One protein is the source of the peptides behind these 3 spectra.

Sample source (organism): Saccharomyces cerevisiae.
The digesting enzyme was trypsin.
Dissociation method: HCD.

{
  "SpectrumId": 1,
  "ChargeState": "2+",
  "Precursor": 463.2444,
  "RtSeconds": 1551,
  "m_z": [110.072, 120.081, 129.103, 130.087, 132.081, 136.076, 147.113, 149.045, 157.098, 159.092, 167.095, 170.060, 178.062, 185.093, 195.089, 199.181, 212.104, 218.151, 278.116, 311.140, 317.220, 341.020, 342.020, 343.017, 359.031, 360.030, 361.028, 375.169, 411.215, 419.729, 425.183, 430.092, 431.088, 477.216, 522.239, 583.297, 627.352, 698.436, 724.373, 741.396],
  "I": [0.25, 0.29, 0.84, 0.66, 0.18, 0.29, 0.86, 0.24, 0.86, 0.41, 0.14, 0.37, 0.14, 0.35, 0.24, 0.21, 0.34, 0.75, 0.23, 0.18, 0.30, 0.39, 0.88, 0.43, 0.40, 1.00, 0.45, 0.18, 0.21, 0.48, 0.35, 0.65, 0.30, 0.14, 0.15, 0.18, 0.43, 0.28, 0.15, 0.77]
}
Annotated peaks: 147.113 = y1, 157.098 = a2, 129.103 = y1-H2O, 741.396 = y6, 218.151 = y2, 130.087 = y1-NH3, 419.729 = y7^2, 627.352 = y5, 185.093 = b2, 425.183 = internal NYF, 212.104 = internal PN, 317.220 = y3, 120.081 = Imm-F, 136.076 = Imm-Y, 278.116 = internal NY, 411.215 = y7-NH3^2, 311.140 = internal YF, 375.169 = internal PNY, 522.239 = internal PNYF, 724.373 = y6-NH3
Proposed peptides:
  SPNYFVAK	near certain

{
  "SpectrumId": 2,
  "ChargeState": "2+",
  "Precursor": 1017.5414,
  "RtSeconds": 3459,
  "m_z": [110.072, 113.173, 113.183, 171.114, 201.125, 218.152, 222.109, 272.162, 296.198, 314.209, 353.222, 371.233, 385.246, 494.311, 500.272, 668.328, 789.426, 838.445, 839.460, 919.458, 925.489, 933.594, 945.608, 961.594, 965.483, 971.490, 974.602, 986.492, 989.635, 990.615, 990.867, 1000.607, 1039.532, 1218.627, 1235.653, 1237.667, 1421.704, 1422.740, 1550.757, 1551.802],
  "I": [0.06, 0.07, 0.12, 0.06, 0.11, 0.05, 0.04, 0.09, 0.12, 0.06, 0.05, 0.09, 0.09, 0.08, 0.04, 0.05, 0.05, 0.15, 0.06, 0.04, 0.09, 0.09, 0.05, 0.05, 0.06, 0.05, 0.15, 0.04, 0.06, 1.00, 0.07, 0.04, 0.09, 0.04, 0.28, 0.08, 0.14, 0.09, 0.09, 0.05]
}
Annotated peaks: 1235.653 = y11, 838.445 = y7, 1421.704 = y13, 296.198 = b3-H2O, 201.125 = b2, 1550.757 = y14, 1039.532 = y9, 371.233 = internal SLAV, 925.489 = y8, 272.162 = internal SLA, 385.246 = b4, 314.209 = b3, 218.152 = y2, 1218.627 = y11-NH3
Proposed peptides:
  ISLAVEGEPVNSPNYFVAK	very likely

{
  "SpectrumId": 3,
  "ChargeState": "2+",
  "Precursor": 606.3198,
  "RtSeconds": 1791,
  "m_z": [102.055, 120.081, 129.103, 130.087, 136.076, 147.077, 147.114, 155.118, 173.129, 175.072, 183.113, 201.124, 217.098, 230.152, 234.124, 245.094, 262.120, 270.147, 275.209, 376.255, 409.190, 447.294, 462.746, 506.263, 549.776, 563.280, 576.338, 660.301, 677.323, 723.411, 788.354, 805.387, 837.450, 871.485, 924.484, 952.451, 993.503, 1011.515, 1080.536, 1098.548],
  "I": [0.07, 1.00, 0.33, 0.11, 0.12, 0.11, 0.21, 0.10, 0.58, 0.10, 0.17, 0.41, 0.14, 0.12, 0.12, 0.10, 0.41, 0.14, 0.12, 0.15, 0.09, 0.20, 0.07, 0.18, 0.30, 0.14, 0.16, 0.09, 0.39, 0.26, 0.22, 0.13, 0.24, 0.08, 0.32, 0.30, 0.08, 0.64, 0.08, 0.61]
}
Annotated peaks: 120.081 = Imm-F, 1011.515 = y9, 1098.548 = y10, 173.129 = a2, 262.120 = internal NF, 201.124 = b2, 129.103 = y1-H2O, 924.484 = y8, 549.776 = y10^2, 723.411 = y6, 837.450 = y7, 147.114 = y1, 447.294 = y4, 506.263 = y9^2, 183.113 = b2-H2O, 576.338 = y5, 376.255 = y3, 270.147 = b3-H2O, 275.209 = y2, 230.152 = internal TK, 234.124 = internal NF-CO, 130.087 = y1-NH3, 147.077 = internal SS-CO, 175.072 = internal SS, 993.503 = y9-H2O, 1080.536 = y10-H2O, 102.055 = Imm-E, 462.746 = y8^2
Proposed peptides:
  LSSSNFEATKK	near certain

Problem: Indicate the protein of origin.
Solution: Cytochrome b-c1 complex subunit 1, mitochondrial (COR1, P07256).

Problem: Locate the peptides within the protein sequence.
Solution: LSSSNFEATKK (132-142), ISLAVEGEPVNSPNYFVAK (261-279), SPNYFVAK (272-279).

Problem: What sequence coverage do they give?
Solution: Of the 457 residues in the protein, the peptides cover 30, or 7%.